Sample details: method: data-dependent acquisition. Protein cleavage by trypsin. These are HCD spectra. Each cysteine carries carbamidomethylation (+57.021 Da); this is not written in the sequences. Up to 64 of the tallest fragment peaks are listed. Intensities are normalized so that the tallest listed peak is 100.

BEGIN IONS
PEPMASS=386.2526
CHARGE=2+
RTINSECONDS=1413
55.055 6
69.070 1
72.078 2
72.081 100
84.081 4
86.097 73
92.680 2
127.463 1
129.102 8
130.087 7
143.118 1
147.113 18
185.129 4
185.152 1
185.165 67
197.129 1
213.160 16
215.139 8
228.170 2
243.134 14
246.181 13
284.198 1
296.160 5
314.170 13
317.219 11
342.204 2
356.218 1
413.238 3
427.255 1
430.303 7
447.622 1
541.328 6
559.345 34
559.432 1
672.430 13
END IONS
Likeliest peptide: VIEIAVK
Assignment confidence: 99%
Modified residues: none
Formula: C36H66N8O10
Theoretical neutral mass: 770.4902 Da
Error: +0.6 ppm
Intensity explained: 95%
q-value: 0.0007
Order not shown by the fragments: none
Peak identities: [(72.081, "immonium V"), (86.097, "immonium L/I"), (185.165, "a2"), (559.345, "y5"), (147.113, "y1"), (213.160, "b2"), (243.134, "internal IE"), (672.430, "y6"), (314.170, "internal EIA"), (246.181, "y2"), (317.219, "y3"), (129.102, "y1-H2O"), (215.139, "internal IE-CO"), (430.303, "y4"), (130.087, "y1-NH3"), (296.160, "internal EIA-H2O"), (185.129, "internal IA"), (84.081, "immonium K-NH3"), (413.238, "internal EIAV"), (228.170, "y2-H2O"), (342.204, "b3"), (427.255, "internal IEIA"), (356.218, "internal IEI"), (284.198, "internal IAV")]